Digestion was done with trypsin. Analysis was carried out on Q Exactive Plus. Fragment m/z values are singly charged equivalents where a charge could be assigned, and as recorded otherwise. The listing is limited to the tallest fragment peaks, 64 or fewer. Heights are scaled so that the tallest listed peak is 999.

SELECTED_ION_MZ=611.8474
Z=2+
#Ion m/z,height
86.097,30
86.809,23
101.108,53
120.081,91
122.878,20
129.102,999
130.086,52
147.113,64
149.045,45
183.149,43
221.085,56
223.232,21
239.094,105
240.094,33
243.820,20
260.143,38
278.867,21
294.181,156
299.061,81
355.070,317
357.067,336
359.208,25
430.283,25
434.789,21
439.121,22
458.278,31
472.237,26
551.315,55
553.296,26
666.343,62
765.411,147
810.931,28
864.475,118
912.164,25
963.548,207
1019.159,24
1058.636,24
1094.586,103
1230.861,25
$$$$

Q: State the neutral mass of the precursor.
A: 1221.680 Da, where the mass equals 2 times (m/z − 1.00728).

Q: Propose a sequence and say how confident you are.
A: KMVVVDGTVFK (high)

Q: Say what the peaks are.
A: 147.11: y1; 294.18: y2; 551.32: y5; 666.34: y6; 765.41: y7; 864.48: y8; 963.55: y9; 1094.59: y10; 260.14: b2; 359.21: b3; 458.28: b4; 129.10: y1-18; 130.09: y1-17; 101.11: a1; 430.28: a4; 120.08: imm F